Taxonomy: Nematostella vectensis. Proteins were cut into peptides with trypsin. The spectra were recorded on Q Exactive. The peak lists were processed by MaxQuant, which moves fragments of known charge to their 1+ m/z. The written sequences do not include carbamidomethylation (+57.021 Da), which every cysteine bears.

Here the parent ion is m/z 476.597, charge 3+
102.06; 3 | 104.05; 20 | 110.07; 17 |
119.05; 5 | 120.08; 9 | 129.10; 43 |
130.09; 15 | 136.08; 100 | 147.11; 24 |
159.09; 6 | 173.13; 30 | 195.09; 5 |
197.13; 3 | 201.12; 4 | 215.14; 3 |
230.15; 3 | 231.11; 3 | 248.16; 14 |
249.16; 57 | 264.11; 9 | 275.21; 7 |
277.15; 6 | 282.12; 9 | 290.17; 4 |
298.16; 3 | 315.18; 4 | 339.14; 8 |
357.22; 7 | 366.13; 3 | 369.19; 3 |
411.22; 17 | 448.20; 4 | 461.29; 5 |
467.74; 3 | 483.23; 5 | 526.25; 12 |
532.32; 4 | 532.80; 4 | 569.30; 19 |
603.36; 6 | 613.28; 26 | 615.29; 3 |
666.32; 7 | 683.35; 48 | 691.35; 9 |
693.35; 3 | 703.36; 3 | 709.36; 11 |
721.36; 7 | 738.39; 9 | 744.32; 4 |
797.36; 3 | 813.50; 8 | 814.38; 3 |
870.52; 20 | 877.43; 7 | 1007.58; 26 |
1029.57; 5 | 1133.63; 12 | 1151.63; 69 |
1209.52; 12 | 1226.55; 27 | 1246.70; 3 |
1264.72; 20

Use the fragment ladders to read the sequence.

The neutral mass of the precursor (m/z 476.597, 3+) is 1426.769 Da.

y series read C-terminus first; origin at water plus a proton (19.018):
y1 147.11: +128.09 = K
y2 275.21: +128.10 = K
y3 461.29: +186.08 = W
y4 532.32: +71.03 = A
y5 603.36: +71.04 = A
y7 813.50: +210.14 = a gap that fits L/I + P (order open)
y8 870.52: +57.02 = G
y9 1007.58: +137.06 = H
y11 1151.63: +144.05 = a gap that fits G + S (order open)
y12 1264.72: +113.09 = L/I
Spacing between the final y ion and MH+: 163.06 = Y

b ladder, read from the N-terminal end, beginning with a proton (1.007):
b2 277.15: +276.14 = a gap that fits L/I + Y (order open)
b ion 615.29: +338.14 = an open gap

Result: YL[144.05 Da]HG[210.14 Da]AAWKK, incomplete where a mass is shown. Any L could be I.

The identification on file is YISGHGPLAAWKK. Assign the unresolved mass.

144.05: SG, 144.053 by calculation
210.14: PL, 210.137 by calculation
Total: 1426.772 Da calculated, 1426.769 Da from the precursor.

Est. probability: 99%
Peak assignments: Y immonium (136.08), y11 (1151.63), a2 (249.16), y1-H2O (129.10), int IS-CO (173.13), y9 (1007.58), y1 (147.11), y8 (870.52), y12 (1264.72), H immonium (110.07), y1-NH3 (130.09), y11-H2O (1133.63), int SGH (282.12), int SGH-H2O (264.11), y7 (813.50), int SGHG (339.14), y2 (275.21), y5 (603.36), W immonium (159.09), b2 (277.15), int GH (195.09), y3 (461.29), y4 (532.32), y10^2 (532.80), int IS (201.12), int WK (315.18), y12-H2O (1246.70), b6 (615.29)